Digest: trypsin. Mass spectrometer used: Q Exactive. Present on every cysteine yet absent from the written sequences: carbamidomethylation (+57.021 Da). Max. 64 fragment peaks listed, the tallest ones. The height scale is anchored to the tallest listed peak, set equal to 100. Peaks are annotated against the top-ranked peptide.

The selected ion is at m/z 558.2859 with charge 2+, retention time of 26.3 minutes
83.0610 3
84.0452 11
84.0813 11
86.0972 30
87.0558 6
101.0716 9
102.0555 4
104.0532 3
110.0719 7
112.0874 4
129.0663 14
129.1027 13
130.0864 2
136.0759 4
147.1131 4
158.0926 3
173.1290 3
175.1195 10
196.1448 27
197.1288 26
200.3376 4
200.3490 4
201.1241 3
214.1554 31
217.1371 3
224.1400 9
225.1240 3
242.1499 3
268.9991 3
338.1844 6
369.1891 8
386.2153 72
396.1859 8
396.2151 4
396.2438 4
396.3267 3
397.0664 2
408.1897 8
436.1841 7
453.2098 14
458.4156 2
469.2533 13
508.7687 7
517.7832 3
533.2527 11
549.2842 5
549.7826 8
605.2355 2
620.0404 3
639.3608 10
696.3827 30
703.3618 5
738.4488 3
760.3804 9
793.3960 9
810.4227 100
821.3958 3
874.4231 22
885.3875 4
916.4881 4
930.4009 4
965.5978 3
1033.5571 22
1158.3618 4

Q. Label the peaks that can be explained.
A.
- imm. Q-NH3, 84.0452
- imm. L/I, 86.0972
- imm. N, 87.0558
- a1, 101.0716
- imm. M, 104.0532
- imm. R-NH3, 112.0874
- y1-NH3, 158.0926
- y1, 175.1195
- a2, 214.1554
- b2-H2O, 224.1400
- b2-NH3, 225.1240
- b2, 242.1499
- b3-H2O, 338.1844
- y4-NH3, 369.1891
- y4, 386.2153
- b4-NH3, 396.1859
- b5-NH3, 453.2098
- y5-CH4SO, 469.2533
- y5, 533.2527
- precursor-H2O++, 549.2842
- y7-CH4SO, 639.3608
- y8-CH4SO, 696.3827
- y7, 703.3618
- y8, 760.3804
- y9-CH4SO, 810.4227
- y9, 874.4231

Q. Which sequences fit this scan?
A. QINGGLM[Oxidation]PGGR
Confidence in the match: almost certain, 99%

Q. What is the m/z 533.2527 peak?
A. m/z 533.2527 represents y5, namely the last 5 residues (MPGGR), charge 1+.

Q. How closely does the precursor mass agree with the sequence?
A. The theoretical m/z is 558.2849, which gives an error of +1.7 ppm.

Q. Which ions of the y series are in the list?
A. y1, y4, y5, y7, y8 and y9.

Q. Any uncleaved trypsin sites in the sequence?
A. Zero missed sites.